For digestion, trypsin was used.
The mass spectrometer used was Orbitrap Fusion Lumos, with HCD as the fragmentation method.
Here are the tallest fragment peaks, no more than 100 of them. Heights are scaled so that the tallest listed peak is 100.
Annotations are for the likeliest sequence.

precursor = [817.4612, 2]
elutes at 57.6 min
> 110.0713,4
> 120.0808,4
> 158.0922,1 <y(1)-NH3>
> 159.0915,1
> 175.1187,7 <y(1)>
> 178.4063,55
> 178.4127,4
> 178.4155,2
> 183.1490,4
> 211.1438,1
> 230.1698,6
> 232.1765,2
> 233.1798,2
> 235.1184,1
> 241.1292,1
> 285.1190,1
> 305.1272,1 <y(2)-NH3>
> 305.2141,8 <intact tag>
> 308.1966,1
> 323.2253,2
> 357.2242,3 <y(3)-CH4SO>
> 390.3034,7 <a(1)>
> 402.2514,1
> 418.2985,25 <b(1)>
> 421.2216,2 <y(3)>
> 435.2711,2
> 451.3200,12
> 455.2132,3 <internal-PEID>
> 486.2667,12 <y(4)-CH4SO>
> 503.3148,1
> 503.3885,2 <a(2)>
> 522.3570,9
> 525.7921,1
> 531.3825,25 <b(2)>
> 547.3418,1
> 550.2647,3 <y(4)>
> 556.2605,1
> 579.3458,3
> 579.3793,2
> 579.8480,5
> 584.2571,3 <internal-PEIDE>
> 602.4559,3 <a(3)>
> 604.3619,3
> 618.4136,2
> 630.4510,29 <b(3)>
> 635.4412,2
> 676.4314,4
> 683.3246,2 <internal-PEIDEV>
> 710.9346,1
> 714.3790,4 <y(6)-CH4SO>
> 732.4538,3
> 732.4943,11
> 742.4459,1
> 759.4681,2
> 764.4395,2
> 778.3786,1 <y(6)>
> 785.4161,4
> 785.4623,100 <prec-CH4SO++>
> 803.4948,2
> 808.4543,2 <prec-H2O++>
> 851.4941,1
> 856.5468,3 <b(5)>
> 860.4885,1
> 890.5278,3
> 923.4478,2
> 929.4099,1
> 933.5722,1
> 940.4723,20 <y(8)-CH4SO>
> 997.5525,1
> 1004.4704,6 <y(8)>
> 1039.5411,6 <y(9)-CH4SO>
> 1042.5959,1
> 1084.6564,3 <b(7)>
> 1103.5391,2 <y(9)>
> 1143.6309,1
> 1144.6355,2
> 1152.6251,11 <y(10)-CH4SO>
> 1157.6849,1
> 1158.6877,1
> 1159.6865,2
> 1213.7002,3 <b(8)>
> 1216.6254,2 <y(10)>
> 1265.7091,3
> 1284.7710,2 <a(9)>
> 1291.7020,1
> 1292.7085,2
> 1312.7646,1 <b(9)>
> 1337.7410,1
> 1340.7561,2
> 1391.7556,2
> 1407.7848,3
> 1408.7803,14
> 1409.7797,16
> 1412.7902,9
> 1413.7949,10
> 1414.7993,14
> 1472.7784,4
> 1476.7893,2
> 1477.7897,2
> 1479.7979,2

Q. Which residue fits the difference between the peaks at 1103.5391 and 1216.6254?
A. The gap amounts to 113.0863; the matching residue is leucine or isoleucine (L/I) at residue mass 113.0841.

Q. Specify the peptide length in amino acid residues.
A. 11 residues.

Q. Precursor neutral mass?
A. 1632.908 Da, the result of (m/z minus 1.00728) times 2.

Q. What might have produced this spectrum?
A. (tmtpro)-LLVPEIDEVM(ox)R, firm